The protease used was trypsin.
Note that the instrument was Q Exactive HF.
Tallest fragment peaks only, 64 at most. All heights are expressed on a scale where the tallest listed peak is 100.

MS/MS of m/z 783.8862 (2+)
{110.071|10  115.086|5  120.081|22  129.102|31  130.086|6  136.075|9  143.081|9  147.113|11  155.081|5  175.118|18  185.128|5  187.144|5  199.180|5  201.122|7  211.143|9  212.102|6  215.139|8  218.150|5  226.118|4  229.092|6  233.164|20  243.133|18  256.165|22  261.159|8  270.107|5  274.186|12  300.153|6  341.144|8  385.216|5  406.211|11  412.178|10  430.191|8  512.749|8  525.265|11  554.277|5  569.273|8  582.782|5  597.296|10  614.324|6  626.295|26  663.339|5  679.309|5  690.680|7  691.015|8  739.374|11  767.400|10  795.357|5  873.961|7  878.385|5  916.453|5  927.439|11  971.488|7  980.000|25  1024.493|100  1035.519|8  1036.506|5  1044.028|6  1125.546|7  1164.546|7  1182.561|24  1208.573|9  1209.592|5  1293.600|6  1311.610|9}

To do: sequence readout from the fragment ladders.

With m/z 783.8862 and charge 2+, the precursor has a neutral mass of 1565.758 Da.

y fragments, read from the C-terminus, starting with one water and one proton (19.018):
y1 147.113: +128.095 = K
y2 218.150: +71.037 = A
y4 406.211: +188.061 = possibly G + M, or S + T (order not shown)
y5 569.273: +163.062 = Y
y6 626.295: +57.022 = G
y7 739.374: +113.079 = L/I
y9 927.439: +188.065 = possibly G + M, or S + T (order not shown)
y10 1024.493: +97.054 = P
y11 1125.546: +101.053 = T
y12 1182.561: +57.015 = G
y13 1311.610: +129.049 = E
Last y ion to MH+: 255.16 = possibly R + V (order not shown)

b series | from N-terminus | start H+ (1.007):
b2 143.081: +142.074 = a mass that would fit A + A
b3 256.165: +113.084 = L/I

Reading, N- to C-terminus: <142.074>LEGTP<188.065>LGY<188.061>AK (unresolved stretches are given as masses). Read L as L or I.

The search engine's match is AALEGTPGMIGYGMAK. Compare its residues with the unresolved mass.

The gap of 142.074 is AA, calculated 142.074.
The gap of 188.065 is GM, calculated 188.062.
The gap of 188.061 is GM, calculated 188.062.
The whole peptide comes to 1565.758 Da, against 1565.758 measured.

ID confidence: almost certain, 99%
What each peak is: y1 at 147.113, y2 at 218.150, y4 at 406.211, y5 at 569.273, y6 at 626.295, y7 at 739.374, y9 at 927.439, y10 at 1024.493, y10++ at 512.749, y11 at 1125.546, y12 at 1182.561, y13 at 1311.610, b2 at 143.081, b3 at 256.165, y1-H2O at 129.102, y1-NH3 at 130.086, y2-NH3 at 201.122, y12-H2O at 1164.546, y12-H2O++ at 582.782, y13-H2O at 1293.600, b6-H2O at 525.265, a2 at 115.086, PG internal at 155.081, AL internal at 185.128, LE-CO internal at 215.139, LE internal at 243.133, LEG internal at 300.153, Imm-Y at 136.075